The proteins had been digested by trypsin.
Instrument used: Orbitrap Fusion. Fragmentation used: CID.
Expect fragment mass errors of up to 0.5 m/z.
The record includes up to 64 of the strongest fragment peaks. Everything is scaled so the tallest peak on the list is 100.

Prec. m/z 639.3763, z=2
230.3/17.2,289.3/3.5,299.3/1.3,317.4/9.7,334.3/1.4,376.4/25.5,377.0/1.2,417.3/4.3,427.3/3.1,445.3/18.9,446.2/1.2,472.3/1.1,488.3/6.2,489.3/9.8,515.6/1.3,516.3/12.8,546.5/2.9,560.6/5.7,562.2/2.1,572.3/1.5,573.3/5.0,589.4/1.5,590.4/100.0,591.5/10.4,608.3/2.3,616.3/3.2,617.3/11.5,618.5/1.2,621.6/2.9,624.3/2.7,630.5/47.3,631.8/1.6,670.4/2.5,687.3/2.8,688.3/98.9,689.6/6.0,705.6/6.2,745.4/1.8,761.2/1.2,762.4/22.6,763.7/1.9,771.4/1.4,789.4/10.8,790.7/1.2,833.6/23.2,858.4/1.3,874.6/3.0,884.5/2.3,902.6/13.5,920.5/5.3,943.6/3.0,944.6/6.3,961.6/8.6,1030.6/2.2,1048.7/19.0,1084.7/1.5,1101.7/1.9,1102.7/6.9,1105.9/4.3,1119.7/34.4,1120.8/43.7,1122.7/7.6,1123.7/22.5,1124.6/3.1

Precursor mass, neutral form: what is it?
M = (m/z − 1.00728) × 2 = 1276.738 Da.

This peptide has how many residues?
Length: 8 residues.

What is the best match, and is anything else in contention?
#1 [TMT6plex]-SQAGDTLK[TMT6plex] [0.99]

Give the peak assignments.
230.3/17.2 ?,289.3/3.5 a1+,299.3/1.3 ?,317.4/9.7 b1+,334.3/1.4 ?,376.4/25.5 y1+,377.0/1.2 ?,417.3/4.3 ?,427.3/3.1 b2-H2O+,445.3/18.9 b2+,446.2/1.2 b2+ M+1,472.3/1.1 ?,488.3/6.2 a3+,489.3/9.8 y2+,515.6/1.3 ?,516.3/12.8 b3+,546.5/2.9 ?,560.6/5.7 ?,562.2/2.1 ?,572.3/1.5 ?,573.3/5.0 b4+,589.4/1.5 ?,590.4/100.0 y3+,591.5/10.4 y3+ M+1,608.3/2.3 ?,616.3/3.2 ?,617.3/11.5 ?,618.5/1.2 ?,621.6/2.9 ?,624.3/2.7 ?,630.5/47.3 p-H2O++,631.8/1.6 ?,670.4/2.5 b5-H2O+,687.3/2.8 ?,688.3/98.9 b5+,689.6/6.0 ?,705.6/6.2 y4+,745.4/1.8 ?,761.2/1.2 ?,762.4/22.6 y5+,763.7/1.9 ?,771.4/1.4 ?,789.4/10.8 b6+,790.7/1.2 ?,833.6/23.2 y6+,858.4/1.3 ?,874.6/3.0 a7+,884.5/2.3 b7-H2O+,902.6/13.5 b7+,920.5/5.3 ?,943.6/3.0 y7-H2O+,944.6/6.3 y7-NH3+,961.6/8.6 y7+,1030.6/2.2 ?,1048.7/19.0 ?,1084.7/1.5 ?,1101.7/1.9 ?,1102.7/6.9 ?,1105.9/4.3 ?,1119.7/34.4 ?,1120.8/43.7 ?,1122.7/7.6 ?,1123.7/22.5 ?,1124.6/3.1 ?

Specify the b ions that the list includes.
b1, b2, b3, b4, b5, b6 and b7.

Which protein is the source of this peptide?
peptidylprolyl isomerase (PAPYR_3226, A0ABQ8UN35), residues 50 to 57.

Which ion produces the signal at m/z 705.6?
The peak at m/z 705.6 belongs to y4+, i.e. the last 4 residues (DTLK), charge 1+.

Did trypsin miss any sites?
None.